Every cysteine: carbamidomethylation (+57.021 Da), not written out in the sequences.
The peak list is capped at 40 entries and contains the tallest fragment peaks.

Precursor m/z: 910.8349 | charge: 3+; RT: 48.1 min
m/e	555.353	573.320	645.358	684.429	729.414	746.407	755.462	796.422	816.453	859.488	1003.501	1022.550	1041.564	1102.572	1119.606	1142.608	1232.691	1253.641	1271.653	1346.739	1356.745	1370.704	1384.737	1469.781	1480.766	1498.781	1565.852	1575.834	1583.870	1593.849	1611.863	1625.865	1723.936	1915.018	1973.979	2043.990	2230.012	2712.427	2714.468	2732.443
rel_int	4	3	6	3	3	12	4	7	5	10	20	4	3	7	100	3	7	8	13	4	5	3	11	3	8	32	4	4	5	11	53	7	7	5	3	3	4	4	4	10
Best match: AKIELSSSPQTEINLPYITATATGPK (firm, 99%)
Mods: none
Formula: C121H200N30O41
Monoisotopic mass: 2729.4487 Da
Mass error: +12.5 ppm
Matched intensity: 78%
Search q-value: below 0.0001
Protein: Chaperone protein DnaK (dnaK, A0A3M7LBM4)
Organism: Chryseobacterium nematophagum
Measured neutral mass: 2729.483 Da
Peak identities: 1119.606 -> y11 | 1611.863 -> b15 | 1498.781 -> b14 | 1271.653 -> b12 | 746.407 -> y8 | 1384.737 -> b13 | 1593.849 -> b15-H2O | 859.488 -> y9 | 1253.641 -> b12-H2O | 1480.766 -> b14-H2O | 1232.691 -> y12 | 1102.572 -> y11-NH3 | 645.358 -> y7 | 1583.870 -> a15 | 816.453 -> b8 | 1915.018 -> y18 | 1356.745 -> a13 | 555.353 -> b5 | 1346.739 -> y13 | 1022.550 -> y10 | 1041.564 -> b10 | 1142.608 -> b11 | 729.414 -> b7

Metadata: Biological source: Chryseobacterium nematophagum. Experimental condition: material: culture supernatant (secreted proteins); genotype: wild type; time: overnight culture; extract: TCA precipitation. Protein digestion was performed with trypsin. Source instrument: timsTOF HT.